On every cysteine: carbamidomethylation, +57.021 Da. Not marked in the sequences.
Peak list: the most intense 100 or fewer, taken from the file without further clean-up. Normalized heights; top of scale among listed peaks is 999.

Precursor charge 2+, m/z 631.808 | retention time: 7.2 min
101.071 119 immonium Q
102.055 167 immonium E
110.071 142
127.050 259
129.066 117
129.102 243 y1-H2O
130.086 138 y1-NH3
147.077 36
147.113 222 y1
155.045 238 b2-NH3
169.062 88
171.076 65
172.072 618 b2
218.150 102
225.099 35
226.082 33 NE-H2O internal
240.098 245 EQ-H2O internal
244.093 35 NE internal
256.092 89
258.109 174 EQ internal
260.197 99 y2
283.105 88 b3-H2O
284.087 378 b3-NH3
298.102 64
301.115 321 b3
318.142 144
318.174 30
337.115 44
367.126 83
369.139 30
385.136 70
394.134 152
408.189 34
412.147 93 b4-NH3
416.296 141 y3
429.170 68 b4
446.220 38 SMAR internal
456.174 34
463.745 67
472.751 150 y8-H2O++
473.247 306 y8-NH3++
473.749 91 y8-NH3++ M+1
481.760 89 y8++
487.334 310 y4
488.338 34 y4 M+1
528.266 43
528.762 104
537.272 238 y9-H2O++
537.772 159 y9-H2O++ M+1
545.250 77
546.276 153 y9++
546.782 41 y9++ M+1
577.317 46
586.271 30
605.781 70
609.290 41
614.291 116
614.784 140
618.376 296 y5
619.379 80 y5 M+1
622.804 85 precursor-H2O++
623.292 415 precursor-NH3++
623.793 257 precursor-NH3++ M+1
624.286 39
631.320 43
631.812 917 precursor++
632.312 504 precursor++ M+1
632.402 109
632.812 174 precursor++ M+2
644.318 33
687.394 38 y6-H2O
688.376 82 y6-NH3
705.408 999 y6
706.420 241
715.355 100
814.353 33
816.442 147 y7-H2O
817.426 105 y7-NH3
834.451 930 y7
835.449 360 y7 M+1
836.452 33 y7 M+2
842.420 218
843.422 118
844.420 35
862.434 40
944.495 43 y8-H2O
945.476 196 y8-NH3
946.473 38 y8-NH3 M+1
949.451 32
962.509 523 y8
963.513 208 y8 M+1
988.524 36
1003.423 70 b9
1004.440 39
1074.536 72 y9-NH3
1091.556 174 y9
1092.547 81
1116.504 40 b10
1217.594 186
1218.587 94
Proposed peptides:
1) GNEQESMARLK | fairly high, 90%
Calculated monoisotopic mass: 1261.6085 Da; Share of listed intensity explained: 76%; Bonds covered: 9 of 10; From protein: Signal recognition particle subunit SRP54 (SRP54, P61011); Protein positions: 363-373; Order not shown by the fragments: G1-N2

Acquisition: Origin (species): Homo sapiens. The sample: method: Q Exactive, LC-MS/MS. Proteolysis was carried out with trypsin. Fragmentation = HCD.